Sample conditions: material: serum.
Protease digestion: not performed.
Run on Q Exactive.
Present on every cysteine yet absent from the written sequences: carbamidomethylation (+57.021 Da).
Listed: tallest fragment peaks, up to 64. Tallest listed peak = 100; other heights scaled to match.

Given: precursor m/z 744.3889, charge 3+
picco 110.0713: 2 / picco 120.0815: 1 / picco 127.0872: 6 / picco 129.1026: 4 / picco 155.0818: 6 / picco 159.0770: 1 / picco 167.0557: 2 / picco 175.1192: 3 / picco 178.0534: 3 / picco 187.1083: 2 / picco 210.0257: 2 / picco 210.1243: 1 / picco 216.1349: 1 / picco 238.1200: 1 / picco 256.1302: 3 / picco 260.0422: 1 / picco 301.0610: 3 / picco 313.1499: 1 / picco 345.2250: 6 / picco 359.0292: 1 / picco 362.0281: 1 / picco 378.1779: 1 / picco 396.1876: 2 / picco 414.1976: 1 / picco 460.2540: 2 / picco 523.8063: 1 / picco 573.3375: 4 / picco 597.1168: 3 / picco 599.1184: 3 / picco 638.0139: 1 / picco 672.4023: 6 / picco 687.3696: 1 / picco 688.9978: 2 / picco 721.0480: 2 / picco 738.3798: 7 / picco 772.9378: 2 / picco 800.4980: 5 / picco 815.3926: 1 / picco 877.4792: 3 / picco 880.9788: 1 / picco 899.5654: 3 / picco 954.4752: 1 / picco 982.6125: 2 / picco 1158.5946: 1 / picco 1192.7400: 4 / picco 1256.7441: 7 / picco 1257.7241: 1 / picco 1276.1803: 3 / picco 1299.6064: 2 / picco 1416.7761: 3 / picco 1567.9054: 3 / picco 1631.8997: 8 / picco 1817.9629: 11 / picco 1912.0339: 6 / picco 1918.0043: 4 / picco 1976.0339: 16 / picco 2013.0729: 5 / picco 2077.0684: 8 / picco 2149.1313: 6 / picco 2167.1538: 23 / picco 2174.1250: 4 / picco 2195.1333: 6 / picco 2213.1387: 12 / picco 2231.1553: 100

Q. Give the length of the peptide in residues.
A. Length: 21 residues.

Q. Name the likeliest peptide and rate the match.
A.
- GPTGTGESKCPLM[Oxidation]VKVLDAVR - 99%

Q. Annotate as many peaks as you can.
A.
127.0872  a2
155.0818  b2
175.1192  y1
238.1200  b3-H2O
256.1302  b3
313.1499  b4
345.2250  y3
396.1876  b5-H2O
414.1976  b5
460.2540  y4
523.8063  y9 2+
573.3375  y5
672.4023  y6
738.3798  prec-H2O 3+
772.9378  y13 2+
800.4980  y7
815.3926  b9
880.9788  y15 2+
899.5654  y8
982.6125  y9-CH4SO
1192.7400  y11-CH4SO
1256.7441  y11
1416.7761  y12
1567.9054  y14-CH4SO
1631.8997  y14
1817.9629  y16
1912.0339  y18-CH4SO
1976.0339  y18
2013.0729  y19-CH4SO
2077.0684  y19
2174.1250  y20
2231.1553  prec

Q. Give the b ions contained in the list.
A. b2, b3, b4, b5 and b9.

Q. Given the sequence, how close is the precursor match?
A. The calculated value is m/z 744.3889, and the resulting error is 0.0 ppm.

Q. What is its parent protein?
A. Transthyretin (TTR, P02766), residues 21 to 41.